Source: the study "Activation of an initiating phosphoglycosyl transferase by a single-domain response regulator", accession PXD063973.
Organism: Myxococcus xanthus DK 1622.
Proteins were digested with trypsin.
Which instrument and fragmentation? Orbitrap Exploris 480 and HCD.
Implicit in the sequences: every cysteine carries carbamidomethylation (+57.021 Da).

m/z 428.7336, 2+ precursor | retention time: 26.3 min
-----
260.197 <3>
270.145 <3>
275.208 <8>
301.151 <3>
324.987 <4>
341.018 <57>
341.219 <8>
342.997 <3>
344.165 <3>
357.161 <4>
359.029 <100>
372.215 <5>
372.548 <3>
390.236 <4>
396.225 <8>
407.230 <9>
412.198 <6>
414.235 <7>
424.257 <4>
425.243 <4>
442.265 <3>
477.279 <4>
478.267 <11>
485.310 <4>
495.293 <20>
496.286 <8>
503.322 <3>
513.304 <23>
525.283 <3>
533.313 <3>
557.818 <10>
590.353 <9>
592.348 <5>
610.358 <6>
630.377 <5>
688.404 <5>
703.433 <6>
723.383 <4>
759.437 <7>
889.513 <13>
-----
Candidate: QLVTAPMP
Match confidence: 95%
PTMs: none | Elemental formula: C38H65N9O11S | Intensity explained: 22% | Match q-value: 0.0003 | Source protein: Biotin/lipoic acid binding domain protein (MXAN_1110, Q1DDA3) | Position in protein: 101-108 | Peptide ends: one end was not made by the enzyme | Residues whose order the peaks leave open: Q1-V3, M7-P8
Annotation: internal TAP at 270.145, b3 at 341.219, y3 at 344.165, b4-H2O at 424.257, b4-NH3 at 425.243, b4 at 442.265, a5 at 485.310, b5-H2O at 495.293, b5 at 513.304, b6-H2O at 592.348, b6 at 610.358, b7-H2O at 723.383